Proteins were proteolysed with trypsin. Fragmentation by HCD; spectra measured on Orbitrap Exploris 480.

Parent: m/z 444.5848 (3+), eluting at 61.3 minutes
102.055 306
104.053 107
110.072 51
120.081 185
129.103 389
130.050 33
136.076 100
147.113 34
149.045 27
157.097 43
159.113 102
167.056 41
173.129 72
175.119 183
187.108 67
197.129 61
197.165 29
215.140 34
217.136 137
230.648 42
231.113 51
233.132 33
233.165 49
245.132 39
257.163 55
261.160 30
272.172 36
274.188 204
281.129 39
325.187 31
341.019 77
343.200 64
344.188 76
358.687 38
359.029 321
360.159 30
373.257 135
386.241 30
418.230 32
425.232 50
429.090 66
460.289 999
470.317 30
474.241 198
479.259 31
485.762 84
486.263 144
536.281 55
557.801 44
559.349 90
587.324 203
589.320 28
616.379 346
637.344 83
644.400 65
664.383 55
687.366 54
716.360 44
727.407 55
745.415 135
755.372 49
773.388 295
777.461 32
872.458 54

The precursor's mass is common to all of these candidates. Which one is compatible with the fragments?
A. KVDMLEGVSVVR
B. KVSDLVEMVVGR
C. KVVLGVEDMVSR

The answer is A, KVDMLEGVSVVR. The number of matched b and y ions is 14 for A, 1 for B and 2 for C.

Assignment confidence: 99%
Peak assignments: immonium E (102.055); immonium M (104.053); int. GV-CO (129.103); int. GV (157.097); int. VS-CO (159.113); y1+ (175.119); int. VS (187.108); int. ML-CO (217.136); y4++ (230.648); int. ML (245.132); y2-NH3+ (257.163); y2+ (274.188); b3-H2O+ (325.187); b3+ (343.200); b6++ (358.687); int. DML (360.159); y3+ (373.257); y4+ (460.289); b4+ (474.241); b5+ (587.324); y6+ (616.379); b6+ (716.360); y7-H2O+ (727.407); y7+ (745.415); b7-H2O+ (755.372); b7+ (773.388); b8+ (872.458)